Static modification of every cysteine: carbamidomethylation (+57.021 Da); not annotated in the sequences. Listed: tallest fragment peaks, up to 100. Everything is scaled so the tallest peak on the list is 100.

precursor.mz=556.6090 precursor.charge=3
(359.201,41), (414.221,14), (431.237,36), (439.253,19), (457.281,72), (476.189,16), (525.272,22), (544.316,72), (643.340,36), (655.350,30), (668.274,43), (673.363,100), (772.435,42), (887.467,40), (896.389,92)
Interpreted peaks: 431.237: y3 +QQR | 544.316: y4 +I | 673.363: y5 +E | 772.435: y6 +V | 887.467: y7 +D | 668.274: b5 | 896.389: b7 +ID | 655.350: y5-H2O
Best match: KYESCIDVEIQQR
Confidence in the match: 99%
Other possibilities: n/a
Mods: only the fixed ones
Elemental formula: C70H114N20O25S
Cleavages seen: 6 of 12
Order taken from the database: K1-C5, Q11-R13

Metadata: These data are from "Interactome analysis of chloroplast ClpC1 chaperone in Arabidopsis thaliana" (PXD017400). The origin of the sample is Arabidopsis thaliana. The protease used was trypsin. Which instrument? Q Exactive.